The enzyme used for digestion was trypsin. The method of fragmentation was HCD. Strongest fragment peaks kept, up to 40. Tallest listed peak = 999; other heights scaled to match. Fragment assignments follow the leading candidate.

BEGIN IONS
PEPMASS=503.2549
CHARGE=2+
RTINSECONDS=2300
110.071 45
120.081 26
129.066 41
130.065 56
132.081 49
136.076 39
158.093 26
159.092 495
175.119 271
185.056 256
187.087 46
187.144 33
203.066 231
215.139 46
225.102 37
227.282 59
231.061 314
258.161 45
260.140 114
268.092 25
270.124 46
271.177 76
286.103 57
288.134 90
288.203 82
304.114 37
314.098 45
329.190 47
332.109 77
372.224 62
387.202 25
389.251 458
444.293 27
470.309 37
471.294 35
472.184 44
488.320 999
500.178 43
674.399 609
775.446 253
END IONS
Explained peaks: y1 at 175.119, y2 at 288.203, y3 at 389.251, y4 at 488.320, y5 at 674.399, y6 at 775.446, b2 at 231.061, b3 at 332.109, y1-NH3 at 158.093, y2-NH3 at 271.177, y3-NH3 at 372.224, y4-H2O at 470.309, y4-NH3 at 471.294, y5-NH3++ at 329.190, b3-H2O at 314.098, b4-H2O at 500.178, a2 at 203.066, a3 at 304.114, internal TL-CO at 187.144, internal TL at 215.139, internal TW-CO at 260.140, internal TW-H2O at 270.124, internal TW at 288.134, internal TWV at 387.202, W immonium at 159.092
ID: DDTWVTLR [confident, 99%]
Mods: none
Monoisotopic mass: 1004.4927 Da
Precursor error: +2.5 ppm
Matched intensity: 84%
Cleavages seen: 6 of 7
Observed mass: 1004.495 Da